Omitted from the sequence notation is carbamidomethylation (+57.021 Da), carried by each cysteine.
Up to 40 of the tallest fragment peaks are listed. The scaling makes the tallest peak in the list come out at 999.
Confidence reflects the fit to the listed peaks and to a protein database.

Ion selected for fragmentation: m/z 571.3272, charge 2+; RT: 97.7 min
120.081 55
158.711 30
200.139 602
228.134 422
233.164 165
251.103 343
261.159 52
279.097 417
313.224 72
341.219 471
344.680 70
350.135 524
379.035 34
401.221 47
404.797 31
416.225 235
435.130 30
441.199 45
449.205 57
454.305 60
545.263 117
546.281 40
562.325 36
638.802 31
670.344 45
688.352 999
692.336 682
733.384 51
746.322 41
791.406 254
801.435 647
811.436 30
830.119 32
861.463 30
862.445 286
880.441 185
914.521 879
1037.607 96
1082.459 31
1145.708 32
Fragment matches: [(200.139, "a2"), (228.134, "b2"), (313.224, "a3"), (341.219, "b3"), (344.680, "y5++"), (401.221, "y6++"), (454.305, "b4"), (562.325, "precursor-H2O++"), (670.344, "y5-H2O"), (688.352, "y5"), (801.435, "y6"), (914.521, "y7")]
Proposed sequence: NLLLPKDTK[Succinyl]
Confidence: 60%
Runners-up: NLLLPK[Succinyl]DTK (25%)
Taxon: Saccharomyces cerevisiae
Measured neutral mass: 1140.640 Da

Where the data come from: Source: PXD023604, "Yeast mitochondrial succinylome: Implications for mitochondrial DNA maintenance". The sample derives from Saccharomyces cerevisiae. The study maps lysine succinylation of proteins in purified mitochondria of Saccharomyces cerevisiae. Mitoplasts from wild type and an LSC1 deletion strain (succinyl-CoA ligase subunit) were analysed in biological triplicates, with anti-succinyllysine enrichment and a protein background aliquot. Sample details: material: mitochondria (mitoplasts); genotype: wild type; extract: anti-succinyllysine enrichment. Digestion protease: trypsin. Instrument: LTQ Orbitrap Elite, HCD.